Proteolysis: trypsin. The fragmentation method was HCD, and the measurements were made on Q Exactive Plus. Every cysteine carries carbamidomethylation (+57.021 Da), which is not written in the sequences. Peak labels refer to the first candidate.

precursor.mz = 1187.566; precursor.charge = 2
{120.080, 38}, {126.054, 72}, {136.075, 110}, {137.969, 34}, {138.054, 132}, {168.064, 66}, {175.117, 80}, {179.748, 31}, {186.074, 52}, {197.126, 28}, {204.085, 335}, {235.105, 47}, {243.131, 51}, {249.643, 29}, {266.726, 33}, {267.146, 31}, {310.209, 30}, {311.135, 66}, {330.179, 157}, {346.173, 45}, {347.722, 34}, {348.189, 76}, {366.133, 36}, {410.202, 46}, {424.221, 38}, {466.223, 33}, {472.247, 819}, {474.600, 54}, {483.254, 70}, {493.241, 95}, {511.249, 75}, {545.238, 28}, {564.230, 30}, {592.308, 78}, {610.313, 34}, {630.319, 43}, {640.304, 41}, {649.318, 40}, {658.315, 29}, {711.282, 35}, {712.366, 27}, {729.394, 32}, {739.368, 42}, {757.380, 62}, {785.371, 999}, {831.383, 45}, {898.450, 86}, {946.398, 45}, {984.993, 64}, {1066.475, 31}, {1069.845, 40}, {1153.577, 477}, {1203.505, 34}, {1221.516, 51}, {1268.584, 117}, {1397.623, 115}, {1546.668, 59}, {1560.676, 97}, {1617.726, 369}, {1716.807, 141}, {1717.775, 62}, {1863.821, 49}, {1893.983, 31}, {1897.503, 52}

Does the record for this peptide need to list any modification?
Negative.

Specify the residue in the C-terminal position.
R (arginine).

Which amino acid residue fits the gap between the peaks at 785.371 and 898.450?
Here the gap is 113.079, a match for leucine or isoleucine (L/I) with its residue mass of 113.084.

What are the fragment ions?
785.371 is y7 | 472.247 is y4 | 1153.577 is y11 | 1617.726 is y15 | 330.179 is b3-H2O | 1716.807 is y16 | 1268.584 is y12 | 1397.623 is y13 | 136.075 is imm(Y) | 493.241 is b4-H2O | 898.450 is y8 | 175.117 is y1 | 348.189 is b3 | 511.249 is b4 | 483.254 is a4 | 311.135 is internal-YF | 757.380 is b6 | 235.105 is b2 | 410.202 is internal-YFV | 630.319 is a5 | 739.368 is b6-H2O | 640.304 is b5-H2O | 424.221 is internal-LYF | 120.080 is imm(F) | 729.394 is a6 | 658.315 is b5

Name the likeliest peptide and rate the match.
{"FSLYFVGYEDPASIPTDPAER": "almost certain, 99%"}

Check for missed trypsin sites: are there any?
Count: 0.

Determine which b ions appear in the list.
b2, b3, b4, b5 and b6.

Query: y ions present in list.
y1, y4, y7, y8, y11, y12, y13, y15 and y16.